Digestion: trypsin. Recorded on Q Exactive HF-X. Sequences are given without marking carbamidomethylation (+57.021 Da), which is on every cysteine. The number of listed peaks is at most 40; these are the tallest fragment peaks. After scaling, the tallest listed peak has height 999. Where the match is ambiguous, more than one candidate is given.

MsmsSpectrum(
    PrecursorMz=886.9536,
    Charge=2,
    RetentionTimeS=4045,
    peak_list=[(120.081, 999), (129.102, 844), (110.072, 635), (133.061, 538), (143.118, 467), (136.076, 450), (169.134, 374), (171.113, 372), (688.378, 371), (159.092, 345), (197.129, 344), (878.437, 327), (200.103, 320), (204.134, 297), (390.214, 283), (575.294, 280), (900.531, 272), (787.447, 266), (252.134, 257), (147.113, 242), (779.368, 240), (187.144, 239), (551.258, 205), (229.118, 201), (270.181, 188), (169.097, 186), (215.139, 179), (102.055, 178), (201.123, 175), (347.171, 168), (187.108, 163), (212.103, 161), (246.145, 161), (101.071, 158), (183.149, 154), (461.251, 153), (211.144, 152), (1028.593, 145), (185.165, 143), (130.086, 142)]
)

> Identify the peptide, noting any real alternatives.
GLSDGEWQLVLNAWGK
Estimated confidence: 99%

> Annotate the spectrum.
101.071  Imm-Q
102.055  Imm-E
129.102  y1-H2O
130.086  y1-NH3
143.118  a2
147.113  y1
159.092  Imm-W
171.113  b2
187.108  y2-NH3
204.134  y2
390.214  y3
461.251  y4
575.294  y5
688.378  y6
787.447  y7
878.437  parent-NH3^2
900.531  y8
1028.593  y9

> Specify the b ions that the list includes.
b2.

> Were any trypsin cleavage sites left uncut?
Missed cleavages: none.